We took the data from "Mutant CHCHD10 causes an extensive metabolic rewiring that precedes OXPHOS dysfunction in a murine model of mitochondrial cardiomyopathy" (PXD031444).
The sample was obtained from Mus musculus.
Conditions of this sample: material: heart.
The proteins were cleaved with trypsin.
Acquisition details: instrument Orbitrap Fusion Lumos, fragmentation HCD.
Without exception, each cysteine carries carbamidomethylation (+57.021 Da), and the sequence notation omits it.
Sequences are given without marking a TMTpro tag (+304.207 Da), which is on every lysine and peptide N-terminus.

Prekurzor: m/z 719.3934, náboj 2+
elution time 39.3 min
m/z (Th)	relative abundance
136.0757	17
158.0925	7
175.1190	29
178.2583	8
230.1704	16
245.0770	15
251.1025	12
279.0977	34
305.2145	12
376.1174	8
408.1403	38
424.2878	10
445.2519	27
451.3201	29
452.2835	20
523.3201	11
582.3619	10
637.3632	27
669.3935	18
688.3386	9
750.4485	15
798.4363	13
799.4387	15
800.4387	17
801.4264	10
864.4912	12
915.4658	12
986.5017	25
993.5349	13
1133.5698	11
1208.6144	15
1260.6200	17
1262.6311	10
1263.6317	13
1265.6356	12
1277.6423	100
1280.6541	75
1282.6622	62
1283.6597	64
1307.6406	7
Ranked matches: {"FANLNEQAAR": "99%"}
Formula: C56[13C]7H101N17[15N]2O19
Share of listed intensity explained: 27%
Bonds covered: 7 of 9
Protein's organism: Mus musculus
Precursor neutral mass: 1436.772 Da
Order not fixed by the main ion series: Q7-A9
Peak labels:
* 158.0925 = y1-NH3
* 175.1190 = y1
* 305.2145 = whole tag
* 424.2878 = a1
* 445.2519 = y4
* 452.2835 = b1
* 523.3201 = b2
* 637.3632 = b3
* 688.3386 = y6
* 750.4485 = b4
* 801.4264 = y7
* 864.4912 = b5
* 915.4658 = y8
* 986.5017 = y9
* 993.5349 = b6